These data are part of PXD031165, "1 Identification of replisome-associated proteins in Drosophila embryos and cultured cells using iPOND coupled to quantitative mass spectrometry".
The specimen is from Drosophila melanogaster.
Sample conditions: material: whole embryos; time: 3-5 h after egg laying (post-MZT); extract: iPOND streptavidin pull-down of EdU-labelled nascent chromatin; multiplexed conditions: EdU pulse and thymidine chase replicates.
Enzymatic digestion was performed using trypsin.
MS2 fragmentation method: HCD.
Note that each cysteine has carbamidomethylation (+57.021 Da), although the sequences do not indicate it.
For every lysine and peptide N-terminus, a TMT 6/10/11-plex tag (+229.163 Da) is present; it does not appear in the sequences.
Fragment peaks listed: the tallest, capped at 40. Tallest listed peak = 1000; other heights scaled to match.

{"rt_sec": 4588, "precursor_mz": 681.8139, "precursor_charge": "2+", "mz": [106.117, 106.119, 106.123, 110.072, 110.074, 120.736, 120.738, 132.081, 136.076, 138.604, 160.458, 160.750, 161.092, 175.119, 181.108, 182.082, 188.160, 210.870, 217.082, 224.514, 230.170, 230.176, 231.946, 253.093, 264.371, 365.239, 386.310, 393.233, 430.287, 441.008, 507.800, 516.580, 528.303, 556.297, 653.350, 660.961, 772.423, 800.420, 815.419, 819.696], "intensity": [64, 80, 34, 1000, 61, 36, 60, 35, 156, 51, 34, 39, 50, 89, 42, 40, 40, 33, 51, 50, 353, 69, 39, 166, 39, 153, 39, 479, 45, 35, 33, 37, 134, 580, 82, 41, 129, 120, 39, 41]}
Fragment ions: 182.082 = y1 | 393.233 = b1 | 556.297 = b2 | 653.350 = b3 | 800.420 = b4 | 365.239 = a1 | 528.303 = a2 | 772.423 = a4 | 253.093 = internal-HD | 110.072 = imm H | 136.076 = imm Y | 230.170 = tag ion
Peptide matches:
* YYPFHDEY [probable, 90%]
Modifications: only the fixed ones
Monoisotopic mass: 1361.6131 Da
Precursor mass error: +0.1 ppm
Backbone bonds with an ion: 5 of 7
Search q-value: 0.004
Protein's organism: Drosophila melanogaster
Measured neutral mass: 1361.613 Da